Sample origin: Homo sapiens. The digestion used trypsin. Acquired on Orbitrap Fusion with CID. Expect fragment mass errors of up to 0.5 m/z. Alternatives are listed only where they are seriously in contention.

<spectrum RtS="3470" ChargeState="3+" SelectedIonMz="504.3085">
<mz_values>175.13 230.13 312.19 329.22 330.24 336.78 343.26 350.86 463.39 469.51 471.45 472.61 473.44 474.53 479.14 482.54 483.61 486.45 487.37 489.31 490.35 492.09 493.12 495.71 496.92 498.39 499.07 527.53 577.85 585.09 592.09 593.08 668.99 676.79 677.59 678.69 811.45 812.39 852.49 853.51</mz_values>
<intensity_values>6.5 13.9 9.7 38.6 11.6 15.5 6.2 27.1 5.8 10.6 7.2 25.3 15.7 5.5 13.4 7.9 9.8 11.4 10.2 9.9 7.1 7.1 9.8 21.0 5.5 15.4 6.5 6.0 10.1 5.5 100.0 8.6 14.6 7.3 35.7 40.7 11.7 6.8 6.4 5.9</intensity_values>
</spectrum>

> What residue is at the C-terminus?
The residue is arginine (R).

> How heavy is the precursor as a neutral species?
1509.904 Da, obtained as 3 × (m/z − 1.00728).

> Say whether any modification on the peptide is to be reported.
Yes, the peptide is modified: a TMT 6/10/11-plex tag on the N-terminus and a TMT 6/10/11-plex tag on K2.

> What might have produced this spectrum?
1. [+229.1629]-LK[+229.1629]PQQEPGR, 99%

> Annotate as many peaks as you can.
y1 = 175.13; y3 = 329.22; y7 = 811.45; y8^2 = 585.09; b1 = 343.26; b2^2 = 350.86; b4^2 = 463.39; b5^2 = 527.53; b6^2 = 592.09; b8^2 = 668.99; y3-17 = 312.19; precursor-18^3 = 498.39; y7 isotope = 812.39

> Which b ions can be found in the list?
b1, b2, b4, b5, b6 and b8.

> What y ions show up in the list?
y1, y3, y7 and y8.

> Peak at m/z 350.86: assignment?
Ion b2^2 is the peak at m/z 350.86: the first 2 residues (LK), charge 2+.